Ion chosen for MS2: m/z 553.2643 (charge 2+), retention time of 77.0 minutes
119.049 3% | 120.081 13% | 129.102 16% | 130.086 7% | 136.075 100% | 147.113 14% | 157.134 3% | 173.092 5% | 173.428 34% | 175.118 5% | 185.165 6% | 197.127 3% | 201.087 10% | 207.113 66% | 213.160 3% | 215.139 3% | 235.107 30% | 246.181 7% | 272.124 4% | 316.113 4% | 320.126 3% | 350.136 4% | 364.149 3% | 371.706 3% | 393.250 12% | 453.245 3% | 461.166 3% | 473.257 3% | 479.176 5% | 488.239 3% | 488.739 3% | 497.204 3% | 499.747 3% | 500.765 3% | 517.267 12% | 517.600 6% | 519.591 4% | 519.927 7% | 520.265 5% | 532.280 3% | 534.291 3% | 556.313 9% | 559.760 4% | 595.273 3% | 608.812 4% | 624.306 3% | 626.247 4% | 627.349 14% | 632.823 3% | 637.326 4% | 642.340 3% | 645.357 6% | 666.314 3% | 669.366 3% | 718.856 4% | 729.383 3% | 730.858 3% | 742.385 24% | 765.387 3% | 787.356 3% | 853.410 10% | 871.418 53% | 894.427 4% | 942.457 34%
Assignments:
y1: 147.113
y2: 246.181
y3: 393.250
y4: 556.313
y5: 627.349
y7: 871.418
y8: 942.457
b2: 235.107
b3: 364.149
b4: 479.176
y1-H2O: 129.102
y1-NH3: 130.086
y7-H2O: 853.410
b4-H2O: 461.166
a2: 207.113
internal-AE-CO: 173.092
internal-AE: 201.087
internal-AEN(deam): 316.113
internal-N(deam)AY: 350.136
internal-N(deam)AYF: 497.204
immonium F: 120.081
immonium Y: 136.075
Matches:
  YAEN(deam)AYFVK | 0.99
Mods: deamidation on N4
Molecular formula: C53H72N10O16
Calculated mass: 1104.5128 Da
Error: +1.1 ppm
Cleavages seen: 8 of 8
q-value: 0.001
Species: Enterocloster citroniae
Observed mass: 1104.514 Da

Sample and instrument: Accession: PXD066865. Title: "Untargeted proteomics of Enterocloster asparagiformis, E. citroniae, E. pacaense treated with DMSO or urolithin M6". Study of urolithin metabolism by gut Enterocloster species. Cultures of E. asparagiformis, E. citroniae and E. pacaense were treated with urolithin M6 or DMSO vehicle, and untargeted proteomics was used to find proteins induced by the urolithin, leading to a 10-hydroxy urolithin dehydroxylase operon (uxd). Recorded for this sample: material: cell lysate; treatment: vehicle (DMSO); time: 4 h. The proteins were cleaved with trypsin. Run on Orbitrap Fusion.